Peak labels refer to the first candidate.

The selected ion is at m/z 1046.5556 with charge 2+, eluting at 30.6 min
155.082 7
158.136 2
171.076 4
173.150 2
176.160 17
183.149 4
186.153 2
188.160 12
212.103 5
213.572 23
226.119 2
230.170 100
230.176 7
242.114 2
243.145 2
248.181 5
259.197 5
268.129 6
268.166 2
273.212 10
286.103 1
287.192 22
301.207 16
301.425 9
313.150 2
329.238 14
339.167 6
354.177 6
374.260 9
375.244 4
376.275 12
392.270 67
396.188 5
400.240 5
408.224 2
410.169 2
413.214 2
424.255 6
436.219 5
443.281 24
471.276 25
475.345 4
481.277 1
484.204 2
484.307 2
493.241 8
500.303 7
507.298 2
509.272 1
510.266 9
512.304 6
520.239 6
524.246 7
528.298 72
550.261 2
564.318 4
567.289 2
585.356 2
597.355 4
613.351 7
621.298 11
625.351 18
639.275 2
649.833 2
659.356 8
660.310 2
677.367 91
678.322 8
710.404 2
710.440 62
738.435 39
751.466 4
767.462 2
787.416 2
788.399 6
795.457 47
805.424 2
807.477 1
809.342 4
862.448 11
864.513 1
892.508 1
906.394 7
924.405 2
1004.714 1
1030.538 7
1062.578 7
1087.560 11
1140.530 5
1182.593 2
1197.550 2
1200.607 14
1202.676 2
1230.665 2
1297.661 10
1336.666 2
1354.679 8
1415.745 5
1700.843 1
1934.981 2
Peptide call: unidentified
Observed mass: 2091.097 Da

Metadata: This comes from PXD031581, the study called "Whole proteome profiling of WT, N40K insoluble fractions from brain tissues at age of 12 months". Source species: Mus musculus. Recorded for this sample: run type: fraction series; material: hippocampus; time: 12 months of age; extract: RIPA-insoluble fraction (8 M urea, 2% SDS); tmt mix: wild type and N40K transgenic; fraction: 36. Protease used: trypsin. The instrument in this experiment was Q Exactive HF; ions were fragmented by HCD.